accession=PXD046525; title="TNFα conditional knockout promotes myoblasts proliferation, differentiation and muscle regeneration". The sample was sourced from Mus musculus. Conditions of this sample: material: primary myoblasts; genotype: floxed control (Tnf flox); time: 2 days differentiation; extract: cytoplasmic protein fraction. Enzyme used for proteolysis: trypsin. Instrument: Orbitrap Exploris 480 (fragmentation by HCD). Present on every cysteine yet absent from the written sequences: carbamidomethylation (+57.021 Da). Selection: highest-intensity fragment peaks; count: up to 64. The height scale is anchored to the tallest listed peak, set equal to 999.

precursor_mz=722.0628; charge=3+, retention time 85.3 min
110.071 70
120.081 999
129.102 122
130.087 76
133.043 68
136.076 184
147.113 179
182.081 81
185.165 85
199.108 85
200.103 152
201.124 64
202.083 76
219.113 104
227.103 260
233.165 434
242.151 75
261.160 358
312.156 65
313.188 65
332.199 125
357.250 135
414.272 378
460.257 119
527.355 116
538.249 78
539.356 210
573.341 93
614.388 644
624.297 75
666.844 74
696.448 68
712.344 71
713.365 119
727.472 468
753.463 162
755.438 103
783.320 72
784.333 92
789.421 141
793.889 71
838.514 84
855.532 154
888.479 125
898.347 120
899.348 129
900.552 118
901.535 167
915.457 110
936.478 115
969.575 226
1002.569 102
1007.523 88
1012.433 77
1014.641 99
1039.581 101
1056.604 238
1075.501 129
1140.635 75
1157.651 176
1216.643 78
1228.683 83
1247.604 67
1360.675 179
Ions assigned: 120.081 Imm-F | 129.102 y1-H2O | 130.087 y1-NH3 | 147.113 y1 | 200.103 int. AQ | 201.124 int. LS | 202.083 int. SN | 219.113 int. FA | 233.165 a2 | 242.151 int. QL | 261.160 b2 | 313.188 int. LAQ | 332.199 b3 | 357.250 y3 | 414.272 y4 | 460.257 b4 | 527.355 y5 | 573.341 b5 | 614.388 y6 | 727.472 y7 | 789.421 b7 | 855.532 y8 | 936.478 b8 | 969.575 y9 | 1007.523 b9 | 1039.581 y10-NH3 | 1056.604 y10 | 1140.635 y11-NH3 | 1157.651 y11 | 1228.683 y12
Putative peptide: FLAQLSEFATSNQISLGPLK - firm
Elemental formula: C99H158N24O30; Cleavages seen: 16 of 19; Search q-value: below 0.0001; From protein: COMM domain-containing protein 7 (Commd7, Q8BG94); Position in protein: 50-69; Organism: Mus musculus; Order not fixed by the main ion series: F1-L2, S6-E7, P18-L19